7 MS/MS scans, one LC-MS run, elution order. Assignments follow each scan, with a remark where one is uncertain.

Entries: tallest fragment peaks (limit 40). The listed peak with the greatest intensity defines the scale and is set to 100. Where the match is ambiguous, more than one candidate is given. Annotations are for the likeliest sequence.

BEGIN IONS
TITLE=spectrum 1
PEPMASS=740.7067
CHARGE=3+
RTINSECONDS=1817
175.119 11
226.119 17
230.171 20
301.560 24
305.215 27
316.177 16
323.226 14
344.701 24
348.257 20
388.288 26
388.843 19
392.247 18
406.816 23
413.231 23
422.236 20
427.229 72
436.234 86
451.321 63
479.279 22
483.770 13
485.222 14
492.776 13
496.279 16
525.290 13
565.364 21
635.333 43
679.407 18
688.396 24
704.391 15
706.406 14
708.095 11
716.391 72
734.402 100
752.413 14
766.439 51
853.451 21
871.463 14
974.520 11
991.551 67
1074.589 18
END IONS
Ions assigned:
internal-PQ 226.119
intact tag 305.215
b1+ 392.247
b6-H3PO4++ 436.234
y1+ 451.321
b2+ 479.279
b6++ 485.222
b7-H3PO4++ 492.776
y6++ 496.279
y2+ 565.364
b4-H3PO4+ 635.333
y3+ 679.407
b5-H3PO4+ 734.402
y4+ 766.439
b6-H3PO4+ 871.463
y6-NH3+ 974.520
y6+ 991.551
y7-CH4SO+ 1074.589
Best match: (+304.21)-SSSS(+79.97)VHLM(+15.99)PQSNNK(+304.21)
Estimated confidence: low, 55%
Lower-ranked matches: (+304.21)-SSS(+79.97)SVHLM(+15.99)PQSNNK(+304.21) - low, 40%
The peaks do not settle the modification site.
Organism: Mus musculus; Neutral mass: 2219.098 Da

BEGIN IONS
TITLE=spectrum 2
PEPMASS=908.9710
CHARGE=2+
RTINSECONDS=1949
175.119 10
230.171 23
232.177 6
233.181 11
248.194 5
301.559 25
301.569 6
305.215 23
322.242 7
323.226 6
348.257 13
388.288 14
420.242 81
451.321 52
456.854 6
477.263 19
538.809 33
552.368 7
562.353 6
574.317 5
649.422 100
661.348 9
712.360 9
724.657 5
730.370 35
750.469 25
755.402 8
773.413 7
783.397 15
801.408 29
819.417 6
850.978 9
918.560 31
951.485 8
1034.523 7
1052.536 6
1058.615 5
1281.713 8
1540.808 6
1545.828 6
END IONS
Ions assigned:
intact tag 305.215
b1+ 420.242
y1+ 451.321
b2+ 477.263
y2+ 552.368
b3+ 574.317
y3+ 649.422
b4+ 661.348
b5-H3PO4+ 730.370
y4+ 750.469
b6-H3PO4+ 801.408
y6+ 918.560
y8-H3PO4+ 1058.615
Best match: (+304.21)-DGPSS(+79.97)APATPTK(+304.21)
Estimated confidence: high, 98%
Cleavages seen: 9 of 11; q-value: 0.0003; Organism: Mus musculus; Neutral mass: 1815.927 Da; Residues whose order the peaks leave open: S5-A6, P7-A8

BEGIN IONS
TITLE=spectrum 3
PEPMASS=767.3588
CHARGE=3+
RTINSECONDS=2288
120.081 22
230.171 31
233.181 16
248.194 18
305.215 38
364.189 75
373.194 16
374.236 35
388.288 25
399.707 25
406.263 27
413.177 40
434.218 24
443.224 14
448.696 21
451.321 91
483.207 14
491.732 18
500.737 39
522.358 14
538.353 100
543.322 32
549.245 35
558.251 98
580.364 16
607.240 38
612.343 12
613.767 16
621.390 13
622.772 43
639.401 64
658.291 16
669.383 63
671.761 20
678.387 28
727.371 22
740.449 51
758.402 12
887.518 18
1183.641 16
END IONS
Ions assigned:
F immonium 120.081
intact tag 305.215
b4-H3PO4++ 364.189
b5-H3PO4++ 399.707
b1+ 406.263
b4++ 413.177
b6-H3PO4++ 443.224
b5++ 448.696
y1+ 451.321
b6-H2O++ 483.207
b7-H3PO4++ 500.737
y2+ 538.353
b2+ 543.322
b8-H3PO4++ 558.251
b8++ 607.240
b3-H3PO4+ 612.343
y3-H2O+ 621.390
b9-H3PO4++ 622.772
y3+ 639.401
b10-H3PO4++ 658.291
b9++ 671.761
b4-H3PO4+ 727.371
y4+ 740.449
y5+ 887.518
Best match: (+304.21)-THS(+79.97)DASDDEAFTTSK(+304.21)
Estimated confidence: high, 99%
Cleavages seen: 11 of 14; Organism: Mus musculus; Neutral mass: 2299.055 Da; Residues whose order the peaks leave open: S3-D4, S6-D8

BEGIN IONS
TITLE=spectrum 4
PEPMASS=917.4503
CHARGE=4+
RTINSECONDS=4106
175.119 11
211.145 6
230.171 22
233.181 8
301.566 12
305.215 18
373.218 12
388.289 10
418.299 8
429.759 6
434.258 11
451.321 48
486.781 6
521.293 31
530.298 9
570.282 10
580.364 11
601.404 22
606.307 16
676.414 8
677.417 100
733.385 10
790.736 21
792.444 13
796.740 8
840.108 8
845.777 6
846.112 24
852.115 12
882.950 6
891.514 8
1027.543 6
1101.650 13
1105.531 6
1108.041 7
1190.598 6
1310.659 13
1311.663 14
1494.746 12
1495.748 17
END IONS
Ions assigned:
intact tag 305.215
b1+ 434.258
y1+ 451.321
y2+ 580.364
b3+ 606.307
y3+ 677.417
y4+ 792.444
y5+ 891.514
y7+ 1101.650
Best match: (+304.21)-EGDSEK(+304.21)ES(+79.97)EK(+304.21)S(+79.97)DGDPIVDPEK(+304.21)
Estimated confidence: very low, 30%
Lower-ranked matches: (+304.21)-EGDS(+79.97)EK(+304.21)ES(+79.97)EK(+304.21)SDGDPIVDPEK(+304.21) - very low, 30%; (+304.21)-EGDS(+79.97)EK(+304.21)ESEK(+304.21)S(+79.97)DGDPIVDPEK(+304.21) - very low, 30%
The peaks do not settle the modification site.
Organism: Mus musculus; Neutral mass: 3665.772 Da

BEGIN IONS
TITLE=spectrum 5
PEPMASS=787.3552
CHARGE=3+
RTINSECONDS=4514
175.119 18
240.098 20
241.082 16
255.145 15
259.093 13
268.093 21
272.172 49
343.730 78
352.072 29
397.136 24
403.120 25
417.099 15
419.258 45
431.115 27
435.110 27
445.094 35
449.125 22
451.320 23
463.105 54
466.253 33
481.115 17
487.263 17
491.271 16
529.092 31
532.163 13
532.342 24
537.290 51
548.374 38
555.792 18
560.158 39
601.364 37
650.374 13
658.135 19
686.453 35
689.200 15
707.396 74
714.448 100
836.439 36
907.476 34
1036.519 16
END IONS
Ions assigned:
y1+ 175.119
internal-EE-H2O 241.082
y2-NH3+ 255.145
internal-EE 259.093
y2+ 272.172
b1+ 419.258
y4+ 466.253
b2+ 532.342
y5+ 537.290
b3-H3PO4+ 601.364
y6+ 650.374
y7+ 707.396
b4-H3PO4+ 714.448
y8+ 836.439
y9+ 907.476
y10+ 1036.519
Best match: (+304.21)-NIS(+79.97)LSS(+79.97)EEEAEGLAGHPR
Estimated confidence: low, 60%
Lower-ranked matches: (+304.21)-NIS(+79.97)LS(+79.97)SEEEAEGLAGHPR - very low, 35%
The peaks do not settle the modification site.
Organism: Mus musculus; Neutral mass: 2359.044 Da

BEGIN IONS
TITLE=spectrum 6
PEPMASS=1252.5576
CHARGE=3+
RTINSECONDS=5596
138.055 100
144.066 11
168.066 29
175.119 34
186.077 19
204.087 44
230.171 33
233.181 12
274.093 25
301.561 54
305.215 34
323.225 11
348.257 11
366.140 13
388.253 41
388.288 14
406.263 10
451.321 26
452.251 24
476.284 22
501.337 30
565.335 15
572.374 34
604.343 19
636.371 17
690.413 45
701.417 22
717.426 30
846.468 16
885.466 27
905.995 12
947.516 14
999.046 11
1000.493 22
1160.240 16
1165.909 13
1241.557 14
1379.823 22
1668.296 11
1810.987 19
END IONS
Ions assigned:
y1+ 175.119
intact tag 305.215
b1+ 452.251
y4+ 476.284
b2-CH4SO+ 501.337
b2+ 565.335
b3-CH4SO+ 572.374
y5+ 604.343
b3+ 636.371
y9++ 690.413
b4-CH4SO+ 701.417
y6+ 717.426
y7+ 846.468
y13++ 905.995
y8+ 947.516
y15++ 999.046
y9+ 1379.823
y13+ 1810.987
Best match: (+304.21)-M(+15.99)LAES(+79.97)DDS(+79.97)GDEESVSQTDK(+304.21)TELQSTLR
Estimated confidence: fairly high, 85%
Lower-ranked matches: (+304.21)-M(+15.99)LAES(+79.97)DDSGDEES(+79.97)VSQTDK(+304.21)TELQSTLR - very low, 5%
The peaks do not settle the modification site.
Cleavages seen: 12 of 26; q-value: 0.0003; Organism: Mus musculus; Neutral mass: 3754.651 Da; Residues whose order the peaks leave open: E4-E12, S13-V14, S15-D18, S24-L26

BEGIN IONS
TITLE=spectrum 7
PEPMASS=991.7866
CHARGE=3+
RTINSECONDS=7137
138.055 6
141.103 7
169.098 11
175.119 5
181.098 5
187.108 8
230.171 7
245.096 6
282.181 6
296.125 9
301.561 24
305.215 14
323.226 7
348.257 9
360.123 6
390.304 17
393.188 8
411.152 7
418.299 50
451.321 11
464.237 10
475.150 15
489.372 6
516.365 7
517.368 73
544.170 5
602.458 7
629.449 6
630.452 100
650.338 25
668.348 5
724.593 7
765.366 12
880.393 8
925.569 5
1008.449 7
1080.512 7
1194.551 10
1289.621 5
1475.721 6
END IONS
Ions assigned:
y2-H2O+ 169.098
y2+ 187.108
internal-PM(+15.99) 245.096
internal-PAL 282.181
intact tag 305.215
internal-PM(+15.99)D 360.123
a1+ 390.304
y4-H3PO4+ 393.188
b1+ 418.299
internal-PM(+15.99)DD 475.150
a2+ 489.372
b2+ 517.368
a3+ 602.458
b3+ 630.452
y6-H3PO4+ 650.338
y7-H3PO4+ 765.366
y8-H3PO4+ 880.393
b6-CH4SO+ 925.569
y10-H3PO4+ 1080.512
y11-H3PO4+ 1194.551
y14-H3PO4+ 1475.721
Best match: (+304.21)-LVLPM(+15.99)DDS(+79.97)EPALNSLDDTRHS(+79.97)PA
Estimated confidence: fairly high, 95%
Lower-ranked matches: (+304.21)-LVLPM(+15.99)DDS(+79.97)EPALNSLDDT(+79.97)RHSPA - very low, 5%
The peaks do not settle the modification site.
Cleavages seen: 4 of 22; Organism: Mus musculus; Neutral mass: 2972.338 Da; Residues whose order the peaks leave open: P4-S21, P22-A23

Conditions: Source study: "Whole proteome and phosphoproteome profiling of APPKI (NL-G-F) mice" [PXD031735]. Species: Mus musculus. Brain proteome and phosphoproteome of APP knock-in (NL-G-F) mice were profiled with TMT labelling and compared with wild type controls to understand molecular changes in amyloid pathology. Conditions of this sample: material: brain. Enzyme used for proteolysis: trypsin. Instrument and fragmentation method: Q Exactive HF, HCD.